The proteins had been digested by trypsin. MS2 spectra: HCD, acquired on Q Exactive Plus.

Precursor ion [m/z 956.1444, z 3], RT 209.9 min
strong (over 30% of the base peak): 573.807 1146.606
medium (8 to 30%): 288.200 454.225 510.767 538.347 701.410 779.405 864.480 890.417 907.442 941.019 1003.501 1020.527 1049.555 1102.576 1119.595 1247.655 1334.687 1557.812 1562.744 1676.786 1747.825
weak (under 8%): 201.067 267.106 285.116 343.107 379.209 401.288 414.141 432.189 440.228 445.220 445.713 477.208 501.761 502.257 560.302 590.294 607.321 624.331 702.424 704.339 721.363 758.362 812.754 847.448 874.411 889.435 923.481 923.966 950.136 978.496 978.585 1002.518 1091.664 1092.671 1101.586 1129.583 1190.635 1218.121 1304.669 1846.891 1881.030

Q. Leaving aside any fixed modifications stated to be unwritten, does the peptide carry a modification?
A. Modified: yes (N-ethylmaleimide on C12).

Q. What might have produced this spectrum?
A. QLHDINWIVANC[Nethylmaleimide]STPANYYHILR (99%)

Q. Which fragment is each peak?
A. {"288.200": "y2", "343.107": "int. NC[Nethylmaleimide]", "379.209": "b3", "401.288": "y3", "445.220": "b7-H2O++", "445.713": "b7-NH3++", "454.225": "b7++", "477.208": "b4-NH3", "501.761": "b8-H2O++", "502.257": "b8-NH3++", "510.767": "b8++", "538.347": "y4", "560.302": "b9++", "573.807": "y9++", "590.294": "b5-NH3", "607.321": "b5", "624.331": "y10++", "701.410": "y5", "704.339": "b6-NH3", "721.363": "b6", "758.362": "b12-NH3++", "847.448": "y6-NH3", "864.480": "y6", "874.411": "y14++", "889.435": "b7-H2O", "890.417": "b7-NH3", "907.442": "b7", "950.136": "parent-H2O+++", "1002.518": "b8-H2O", "1003.501": "b8-NH3", "1020.527": "b8", "1049.555": "y8", "1101.586": "b9-H2O", "1102.576": "b9-NH3", "1119.595": "b9", "1129.583": "y9-NH3", "1146.606": "y9", "1190.635": "b10", "1247.655": "y10", "1304.669": "b11", "1334.687": "y11", "1562.744": "y12", "1676.786": "y13", "1747.825": "y14", "1846.891": "y15"}

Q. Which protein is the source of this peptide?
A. 2-oxoglutarate dehydrogenase, mitochondrial (Ogdh1, A8JNU6), residues 813 to 835.

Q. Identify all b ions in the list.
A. b3, b5, b6, b7, b8, b9, b10 and b11.

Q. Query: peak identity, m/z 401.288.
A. m/z 401.288 is due to y3, that is, the last 3 residues (ILR), charge 1+.